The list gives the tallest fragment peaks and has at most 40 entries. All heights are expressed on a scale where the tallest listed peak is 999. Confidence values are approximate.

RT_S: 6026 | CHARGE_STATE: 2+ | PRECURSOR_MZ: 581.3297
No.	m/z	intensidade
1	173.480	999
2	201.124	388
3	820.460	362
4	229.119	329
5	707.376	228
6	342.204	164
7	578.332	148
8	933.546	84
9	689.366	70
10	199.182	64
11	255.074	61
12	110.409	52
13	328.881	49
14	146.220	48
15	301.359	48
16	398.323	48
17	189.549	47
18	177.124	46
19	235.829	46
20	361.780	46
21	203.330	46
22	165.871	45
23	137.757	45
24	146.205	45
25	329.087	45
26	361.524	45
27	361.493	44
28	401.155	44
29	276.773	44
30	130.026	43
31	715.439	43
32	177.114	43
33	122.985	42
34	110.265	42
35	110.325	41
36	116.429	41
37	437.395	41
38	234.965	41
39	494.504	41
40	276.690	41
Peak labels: y5 at 578.332, y6 at 707.376, y7 at 820.460, y8 at 933.546, b2 at 229.119, b3 at 342.204, y6-H2O at 689.366, a2 at 201.124
Peptide matches:
1. DLLLEGFNLK - good, 90%
Modified residues: none; Precursor error: +0.6 ppm; Explained intensity: 42%; Protein: Anaerobic ribonucleoside-triphosphate reductase, putative (DVU_2947, Q727A8); Neutral mass: 1160.645 Da; Order taken from the database: D1-L2, G6-K10

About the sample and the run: The analysed material came from Nitratidesulfovibrio vulgaris str. Hildenborough. Sample details: strain: Hildenborough DSM 644; material: whole cell pellet; treatment: no sulfamethoxazole; dose: 0 µM; medium: hydrogen, acetate, sulfate; time: day 31, late stationary phase; extract: tryptic digest of crude extract. Digestion protease: trypsin. MS/MS on Orbitrap Fusion, fragmentation by HCD.